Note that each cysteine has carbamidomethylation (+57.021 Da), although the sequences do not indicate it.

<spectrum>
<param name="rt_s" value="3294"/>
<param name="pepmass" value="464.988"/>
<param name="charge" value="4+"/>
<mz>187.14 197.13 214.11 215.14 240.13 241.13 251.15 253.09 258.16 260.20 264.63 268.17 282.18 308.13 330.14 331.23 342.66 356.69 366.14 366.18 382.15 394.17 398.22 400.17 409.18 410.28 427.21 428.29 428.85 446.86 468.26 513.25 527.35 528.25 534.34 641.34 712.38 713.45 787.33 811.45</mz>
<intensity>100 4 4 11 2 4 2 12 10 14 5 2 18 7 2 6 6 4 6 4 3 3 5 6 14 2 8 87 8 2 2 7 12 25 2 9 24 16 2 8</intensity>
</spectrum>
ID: FLHDFEGTVVAITHDR 0.90
PTMs: none; Molecular formula: C84H125N23O25; Theoretical neutral mass: 1855.9217 Da; Share of listed intensity explained: 22%; Bond coverage: 7 of 15; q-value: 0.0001; Observed mass: 1855.923 Da; Order taken from the database: F1-H3, F5-V9, H14-R16
Annotated peaks: 427.21 y3; 214.11 y3^2; 528.25 y4; 264.63 y4^2; 641.34 y5; 712.38 y6; 356.69 y6^2; 811.45 y7; 398.22 b3; 513.25 b4; 366.18 internal LHD

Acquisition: Experimental condition: organism: Escherichia coli prey with Bdellovibrio bacteriovorus predator; strain: B. bacteriovorus HD100 Δbd0875 on E. coli S17-1; material: empty bdelloplasts enriched by Percoll gradient; genotype: predator deletion of bd0875 (MIDAS adhesin). Cleavage enzyme: trypsin. The measurements used Q Exactive as the mass spectrometer and HCD for fragmentation.